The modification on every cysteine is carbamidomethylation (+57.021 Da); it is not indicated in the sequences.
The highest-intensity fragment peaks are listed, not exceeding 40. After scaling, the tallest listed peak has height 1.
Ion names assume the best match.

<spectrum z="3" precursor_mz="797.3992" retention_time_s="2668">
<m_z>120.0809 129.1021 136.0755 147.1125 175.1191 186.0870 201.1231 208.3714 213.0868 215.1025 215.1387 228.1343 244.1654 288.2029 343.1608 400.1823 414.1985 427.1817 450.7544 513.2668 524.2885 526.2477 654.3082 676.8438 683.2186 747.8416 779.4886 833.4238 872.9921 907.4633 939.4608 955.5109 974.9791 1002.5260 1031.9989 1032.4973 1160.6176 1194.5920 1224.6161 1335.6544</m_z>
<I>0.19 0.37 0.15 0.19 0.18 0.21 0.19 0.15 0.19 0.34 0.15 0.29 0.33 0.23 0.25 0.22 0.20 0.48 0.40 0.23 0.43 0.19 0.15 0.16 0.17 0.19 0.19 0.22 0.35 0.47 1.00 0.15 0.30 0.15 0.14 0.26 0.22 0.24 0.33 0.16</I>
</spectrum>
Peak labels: 129.10 -> y1-H2O, 147.11 -> y1, 215.10 -> b2, 244.17 -> y2, 343.16 -> int(DIN), 400.18 -> int(DVQG), 414.20 -> int(DINA), 427.18 -> int(PDVD), 513.27 -> b5, 526.25 -> int(PDVDV), 654.31 -> int(PDVDVQ), 676.84 -> y11 2+, 833.42 -> y14 2+, 907.46 -> y16-CH4SO 2+, 939.46 -> y16 2+, 955.51 -> y7, 974.98 -> y17 2+, 1032.00 -> y18 2+, 1032.50 -> y18 2+ 13C, 1160.62 -> y10-CH4SO, 1224.62 -> y10, 1335.65 -> y11-NH3
Candidate: VDINAPDVDVQGPDWHLKM[Oxidation]PK (firm)
Calculated monoisotopic mass: 2389.1736 Da | Error: +0.9 ppm | Matched intensity: 61% | Source protein: Neuroblast differentiation-associated protein AHNAK (AHNAK, Q09666) | Precursor neutral mass: 2389.176 Da | Order not fixed by the main ion series: V1-D2, P6-D7, V8-V10, G12-D14, W15-M19

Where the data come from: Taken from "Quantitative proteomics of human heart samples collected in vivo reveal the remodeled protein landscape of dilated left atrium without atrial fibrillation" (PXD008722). The sample analysed here came from Homo sapiens. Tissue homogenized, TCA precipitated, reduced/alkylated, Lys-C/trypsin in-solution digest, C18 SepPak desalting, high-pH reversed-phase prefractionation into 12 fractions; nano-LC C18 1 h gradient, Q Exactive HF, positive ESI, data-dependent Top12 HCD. The sample: material: right atrium biopsy; clinical group: mitral valve regurgitation; fraction: 12. Peptides were produced with trypsin as the protease. Fragmentation technique: HCD.